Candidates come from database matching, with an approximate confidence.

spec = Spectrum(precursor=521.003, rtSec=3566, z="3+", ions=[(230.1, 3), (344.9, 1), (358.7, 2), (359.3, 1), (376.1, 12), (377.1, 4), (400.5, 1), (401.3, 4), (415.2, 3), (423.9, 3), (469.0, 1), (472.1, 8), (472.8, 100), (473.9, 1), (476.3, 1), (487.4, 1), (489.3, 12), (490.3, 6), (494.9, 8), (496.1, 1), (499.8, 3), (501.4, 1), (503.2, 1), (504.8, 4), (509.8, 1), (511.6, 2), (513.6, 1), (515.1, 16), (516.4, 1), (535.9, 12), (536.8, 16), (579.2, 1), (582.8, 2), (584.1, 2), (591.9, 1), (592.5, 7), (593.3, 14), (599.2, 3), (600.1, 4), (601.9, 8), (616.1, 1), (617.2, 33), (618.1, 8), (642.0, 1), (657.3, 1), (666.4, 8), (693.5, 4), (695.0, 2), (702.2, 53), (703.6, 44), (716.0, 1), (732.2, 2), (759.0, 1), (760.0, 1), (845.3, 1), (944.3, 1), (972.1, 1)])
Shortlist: {"[+229.1629]-EK[+229.1629]LDQLK[+229.1629]": "90%", "[+229.1629]-QK[+229.1629]IDELK[+229.1629]": "5%"}
Chemical formula: C62[13C]12H128N13[15N]3O19 | Matched intensity: 51%
Interpreted peaks for the leading candidate:
mz,ion
376.1,y1
377.1,y1 iso1
472.8,b4++
489.3,y2
515.1,prec-H2O+++
536.8,b5++
593.3,b6++
601.9,y6++
617.2,y3
618.1,y3 iso1
732.2,y4

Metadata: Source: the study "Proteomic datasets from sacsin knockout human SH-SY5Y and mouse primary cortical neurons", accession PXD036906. The biological source of the sample is Mus musculus. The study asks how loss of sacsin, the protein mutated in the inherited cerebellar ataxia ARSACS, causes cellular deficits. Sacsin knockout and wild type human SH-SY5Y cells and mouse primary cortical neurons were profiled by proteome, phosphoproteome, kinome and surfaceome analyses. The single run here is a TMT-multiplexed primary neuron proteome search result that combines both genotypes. Cleaved with trypsin. The fragments were produced by CID. Expect fragment mass errors of up to 0.5 m/z.